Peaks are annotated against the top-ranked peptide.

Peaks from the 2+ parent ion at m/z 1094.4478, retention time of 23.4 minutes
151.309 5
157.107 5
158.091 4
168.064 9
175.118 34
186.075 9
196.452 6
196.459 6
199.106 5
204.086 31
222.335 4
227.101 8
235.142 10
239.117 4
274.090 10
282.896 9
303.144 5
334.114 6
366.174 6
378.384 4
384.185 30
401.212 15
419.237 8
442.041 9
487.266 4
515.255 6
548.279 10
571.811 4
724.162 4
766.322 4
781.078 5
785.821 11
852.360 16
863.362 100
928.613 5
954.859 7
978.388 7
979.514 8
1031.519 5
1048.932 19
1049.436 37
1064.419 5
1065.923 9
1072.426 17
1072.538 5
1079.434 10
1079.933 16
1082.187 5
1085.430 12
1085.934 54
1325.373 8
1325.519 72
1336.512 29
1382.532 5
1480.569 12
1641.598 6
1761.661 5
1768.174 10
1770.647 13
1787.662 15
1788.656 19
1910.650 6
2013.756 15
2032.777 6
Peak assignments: 175.118 = y1; 401.212 = y3; 515.255 = y4; 863.362 = y7; 978.388 = y8; 1079.434 = y9; 1336.512 = y11; 1480.569 = y13; 419.237 = b3; 548.279 = b4; 852.360 = b7; 1325.519 = b11; 1787.662 = b15; 2013.756 = b17; 157.107 = y1-H2O; 158.091 = y1-NH3; 384.185 = y3-NH3; 954.859 = y16-NH3++; 1770.647 = b15-NH3; 235.142 = a2; 1085.430 = precursor-H2O++; 1085.934 = precursor-NH3++; 199.106 = internal PE-CO; 227.101 = internal PE; 1788.656 = b15 isotope
Possible peptides:
1. VYREC[+57.0215]GSPC[+57.0215]TDTC[+57.0215]SNPER: 0.99
Mods: carbamidomethylation on C5, carbamidomethylation on C9 and carbamidomethylation on C13; Precursor mass error: +1.4 ppm; Share of listed intensity explained: 61%; Measured neutral mass: 2186.881 Da

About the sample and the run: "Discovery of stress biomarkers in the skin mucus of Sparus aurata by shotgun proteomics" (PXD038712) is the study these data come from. The specimen is from Sparus aurata. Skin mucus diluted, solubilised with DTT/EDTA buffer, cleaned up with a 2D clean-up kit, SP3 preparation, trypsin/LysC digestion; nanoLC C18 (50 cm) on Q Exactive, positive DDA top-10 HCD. The sample: material: skin mucus; treatment: hypoxia. The proteins were cleaved with trypsin. Tandem mass spectra were obtained on Q Exactive.